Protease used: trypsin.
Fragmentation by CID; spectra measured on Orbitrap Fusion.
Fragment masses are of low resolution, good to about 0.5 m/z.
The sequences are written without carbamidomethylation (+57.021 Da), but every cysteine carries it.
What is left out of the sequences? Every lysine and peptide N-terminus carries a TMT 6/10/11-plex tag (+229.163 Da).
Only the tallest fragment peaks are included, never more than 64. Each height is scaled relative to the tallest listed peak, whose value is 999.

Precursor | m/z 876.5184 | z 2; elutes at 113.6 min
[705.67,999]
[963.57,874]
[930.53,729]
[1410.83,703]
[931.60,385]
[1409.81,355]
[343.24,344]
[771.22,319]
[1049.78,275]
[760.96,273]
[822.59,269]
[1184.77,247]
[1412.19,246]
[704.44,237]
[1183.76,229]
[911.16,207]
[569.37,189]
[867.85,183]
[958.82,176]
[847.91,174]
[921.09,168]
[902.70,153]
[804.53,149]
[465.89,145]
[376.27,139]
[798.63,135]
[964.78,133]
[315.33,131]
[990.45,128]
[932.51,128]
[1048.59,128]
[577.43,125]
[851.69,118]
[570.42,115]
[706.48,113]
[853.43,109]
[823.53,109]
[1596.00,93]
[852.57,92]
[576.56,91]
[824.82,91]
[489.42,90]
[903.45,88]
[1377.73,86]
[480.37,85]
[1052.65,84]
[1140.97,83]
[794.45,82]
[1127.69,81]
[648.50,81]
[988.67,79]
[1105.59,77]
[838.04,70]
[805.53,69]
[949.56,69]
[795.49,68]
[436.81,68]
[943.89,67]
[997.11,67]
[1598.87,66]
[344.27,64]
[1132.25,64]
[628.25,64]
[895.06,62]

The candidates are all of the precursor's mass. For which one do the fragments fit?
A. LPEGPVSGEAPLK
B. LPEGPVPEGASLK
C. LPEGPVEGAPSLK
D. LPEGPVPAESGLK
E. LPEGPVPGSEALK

Selected: B, LPEGPVPEGASLK.

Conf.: 99%
Interpreted peaks:
705.67	y12++
930.53	y7+
931.60	y7+ isotope
1409.81	y12+
343.24	b1+
822.59	b6+
704.44	y5+
1183.76	y10+
569.37	b3+
867.85	prec-H2O++
804.53	b6-H2O+
465.89	y7++
376.27	y1+
315.33	a1+
1048.59	b8+
823.53	b6+ isotope
489.42	y2+
1105.59	b9+
805.53	b6-H2O+ isotope